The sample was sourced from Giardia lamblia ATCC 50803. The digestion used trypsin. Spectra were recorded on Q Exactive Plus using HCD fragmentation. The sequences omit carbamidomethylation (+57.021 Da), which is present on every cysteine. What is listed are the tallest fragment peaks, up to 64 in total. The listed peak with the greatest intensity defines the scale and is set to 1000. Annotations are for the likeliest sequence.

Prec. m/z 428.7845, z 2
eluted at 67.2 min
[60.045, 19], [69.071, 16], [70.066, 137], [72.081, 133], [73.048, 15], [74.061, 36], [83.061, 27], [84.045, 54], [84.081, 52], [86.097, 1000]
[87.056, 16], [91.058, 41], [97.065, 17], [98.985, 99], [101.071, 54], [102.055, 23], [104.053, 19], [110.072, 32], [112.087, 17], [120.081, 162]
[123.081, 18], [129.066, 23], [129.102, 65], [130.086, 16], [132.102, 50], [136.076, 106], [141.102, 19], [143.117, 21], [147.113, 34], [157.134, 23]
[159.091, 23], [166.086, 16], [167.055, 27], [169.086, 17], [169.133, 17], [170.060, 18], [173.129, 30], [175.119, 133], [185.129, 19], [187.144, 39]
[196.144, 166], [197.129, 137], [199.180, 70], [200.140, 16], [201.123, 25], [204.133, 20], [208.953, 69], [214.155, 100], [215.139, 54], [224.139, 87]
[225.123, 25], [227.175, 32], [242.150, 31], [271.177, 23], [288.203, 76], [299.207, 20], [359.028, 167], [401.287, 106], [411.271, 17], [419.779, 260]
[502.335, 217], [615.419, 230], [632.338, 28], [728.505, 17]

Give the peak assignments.
175.119 y1 +R | 288.203 y2 +L | 401.287 y3 +L | 502.335 y4 +T | 615.419 y5 +L | 728.505 y6 +L | 242.150 b2 +QL | 271.177 y2-NH3 | 299.207 y5-H2O++ | 224.139 b2-H2O | 225.123 b2-NH3 | 101.071 a1 | 214.155 a2 | 419.779 p-H2O++ | 187.144 int LT-CO | 197.129 int LT-H2O | 199.180 int LL-CO | 215.139 int LT | 227.175 int LL | 74.061 Imm-T | 84.045 Imm-Q-NH3 | 86.097 Imm-L/I | 112.087 Imm-R-NH3

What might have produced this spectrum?
QLLTLLR (confidence 0.99)